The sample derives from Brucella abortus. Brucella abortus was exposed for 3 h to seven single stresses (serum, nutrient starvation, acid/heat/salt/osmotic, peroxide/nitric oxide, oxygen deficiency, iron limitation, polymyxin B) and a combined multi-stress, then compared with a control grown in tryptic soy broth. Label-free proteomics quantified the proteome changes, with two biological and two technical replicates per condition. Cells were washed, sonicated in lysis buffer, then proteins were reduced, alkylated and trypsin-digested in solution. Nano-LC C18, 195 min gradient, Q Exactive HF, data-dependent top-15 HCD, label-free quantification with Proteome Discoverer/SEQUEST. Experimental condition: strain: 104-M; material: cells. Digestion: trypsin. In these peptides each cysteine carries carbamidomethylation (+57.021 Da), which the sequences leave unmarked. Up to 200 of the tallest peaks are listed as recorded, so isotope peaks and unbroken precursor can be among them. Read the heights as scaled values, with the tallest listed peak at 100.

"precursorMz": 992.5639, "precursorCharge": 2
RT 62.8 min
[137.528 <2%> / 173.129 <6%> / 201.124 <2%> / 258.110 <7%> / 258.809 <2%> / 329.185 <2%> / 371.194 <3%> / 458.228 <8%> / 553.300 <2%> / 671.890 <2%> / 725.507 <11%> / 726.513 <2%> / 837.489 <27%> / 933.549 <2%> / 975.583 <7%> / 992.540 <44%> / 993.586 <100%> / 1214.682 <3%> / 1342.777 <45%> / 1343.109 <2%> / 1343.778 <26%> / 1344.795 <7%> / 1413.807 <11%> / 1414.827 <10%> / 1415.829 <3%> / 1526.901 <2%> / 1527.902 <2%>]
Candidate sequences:
  TVQELAPYELDVRPLLK (90%)
Mods: none
Elemental formula: C91H150N22O27
Theoretical neutral mass: 1983.1041 Da
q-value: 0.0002
Source protein: DUF2249 domain-containing protein (BruAb2_0925, Q576X3)
Order not shown by the fragments: T1-V2, P7-D11, V12-K17
Peak identities: 173.129 = a2 | 201.124 = b2 | 258.110 = int. QE | 329.185 = b3 | 371.194 = int. QEL | 458.228 = b4 | 553.300 = b5-H2O | 671.890 = y11^2 | 725.507 = y6 | 726.513 = y6 iso1 | 1342.777 = y11 | 1343.778 = y11 iso1 | 1413.807 = y12 | 1526.901 = y13 | 1527.902 = y13 iso1